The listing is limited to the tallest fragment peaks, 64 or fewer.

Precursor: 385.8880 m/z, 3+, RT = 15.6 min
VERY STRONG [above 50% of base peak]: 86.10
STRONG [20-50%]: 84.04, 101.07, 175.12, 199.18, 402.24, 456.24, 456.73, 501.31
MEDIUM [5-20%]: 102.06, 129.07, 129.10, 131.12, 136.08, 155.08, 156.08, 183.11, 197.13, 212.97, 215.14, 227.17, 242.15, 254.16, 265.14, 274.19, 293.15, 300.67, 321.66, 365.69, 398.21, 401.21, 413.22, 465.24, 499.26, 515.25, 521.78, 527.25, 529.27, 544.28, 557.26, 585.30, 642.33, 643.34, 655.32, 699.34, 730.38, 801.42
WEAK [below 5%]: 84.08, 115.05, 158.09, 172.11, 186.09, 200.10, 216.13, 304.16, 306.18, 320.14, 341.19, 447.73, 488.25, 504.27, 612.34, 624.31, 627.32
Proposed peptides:
  ILQASKEPNR (0.99)
Modified residues: none | Formula: C49H86N16O16 | Theoretical neutral mass: 1154.6408 Da | Precursor mass error: +1.2 ppm | Matched intensity: 48% | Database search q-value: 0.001 | Protein match: Low-density lipoprotein receptor-related protein 2 (LRP2, F1N6H1) | Position in protein: 2296-2305 | Protein's organism: Bos taurus | Measured neutral mass: 1154.642 Da | Order not shown by the fragments: S5-K6, E7-N9
Peak labels:
86.10 immonium L/I
456.73 y8-NH3^2+
175.12 y1
199.18 a2
84.04 immonium E-H2O
101.07 immonium Q
456.24 y8-H2O^2+
521.78 y9^2+
515.25 y4
730.38 y6
801.42 y7
401.21 y7^2+
102.06 immonium E
465.24 y8^2+
227.17 b2
365.69 y6^2+
84.08 immonium K-NH3
158.09 y1-NH3
Another precursor seems to contribute: RPSGEQVQVR (3+), giving b2 254.16, y2 274.19, b3 341.19, b4 398.21, y3 402.24, y4 501.31, b5 527.25, b6 655.32

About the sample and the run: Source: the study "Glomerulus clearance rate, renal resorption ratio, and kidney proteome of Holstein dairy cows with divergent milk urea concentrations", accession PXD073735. The sample was prepared from Bos taurus. Digestion was done with trypsin. Instrument | Q Exactive HF.